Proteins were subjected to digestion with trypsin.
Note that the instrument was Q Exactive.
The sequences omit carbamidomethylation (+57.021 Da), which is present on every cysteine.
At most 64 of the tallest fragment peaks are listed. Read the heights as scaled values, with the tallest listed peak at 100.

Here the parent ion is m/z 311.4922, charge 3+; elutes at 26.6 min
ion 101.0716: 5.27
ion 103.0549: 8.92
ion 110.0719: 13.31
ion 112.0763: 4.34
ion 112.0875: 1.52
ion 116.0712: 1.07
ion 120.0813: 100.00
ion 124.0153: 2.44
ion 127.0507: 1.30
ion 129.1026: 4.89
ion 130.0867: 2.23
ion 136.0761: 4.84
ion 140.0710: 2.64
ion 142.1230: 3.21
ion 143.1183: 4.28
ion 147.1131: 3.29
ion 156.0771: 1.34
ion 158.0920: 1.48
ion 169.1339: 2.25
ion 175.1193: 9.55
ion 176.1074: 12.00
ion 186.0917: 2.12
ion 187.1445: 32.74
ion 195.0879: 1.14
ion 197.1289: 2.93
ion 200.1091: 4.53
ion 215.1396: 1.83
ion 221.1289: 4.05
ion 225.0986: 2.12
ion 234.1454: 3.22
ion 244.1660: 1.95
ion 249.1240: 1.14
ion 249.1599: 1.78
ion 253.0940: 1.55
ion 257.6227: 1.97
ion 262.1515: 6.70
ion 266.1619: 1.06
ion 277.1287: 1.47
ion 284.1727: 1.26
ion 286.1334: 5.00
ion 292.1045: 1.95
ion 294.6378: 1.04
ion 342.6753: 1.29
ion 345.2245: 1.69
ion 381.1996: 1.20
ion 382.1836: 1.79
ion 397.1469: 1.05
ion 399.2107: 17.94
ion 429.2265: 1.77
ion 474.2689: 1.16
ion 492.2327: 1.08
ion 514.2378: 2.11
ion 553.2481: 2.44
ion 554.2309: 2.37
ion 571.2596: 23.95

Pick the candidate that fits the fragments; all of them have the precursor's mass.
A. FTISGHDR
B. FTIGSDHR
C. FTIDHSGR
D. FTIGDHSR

Answer: D
Matched b and y ion counts: 5 for A, 7 for B, 5 for C and 10 for D.

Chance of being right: 99%
Matched peaks:
110.0719 → Imm-H
112.0875 → Imm-R-NH3
120.0813 → Imm-F
158.0920 → y1-NH3
175.1193 → y1
187.1445 → int(TI-CO)
197.1289 → int(TI-H2O)
200.1091 → y3^2+
215.1396 → int(TI)
221.1289 → a2
225.0986 → int(HS)
249.1240 → b2
253.0940 → int(DH)
257.6227 → y4^2+
262.1515 → y2
277.1287 → y5-H2O^2+
286.1334 → y5^2+
342.6753 → y6^2+
381.1996 → y3-H2O
382.1836 → y3-NH3
397.1469 → int(GDHS)
399.2107 → y3
514.2378 → y4
553.2481 → y5-H2O
554.2309 → y5-NH3
571.2596 → y5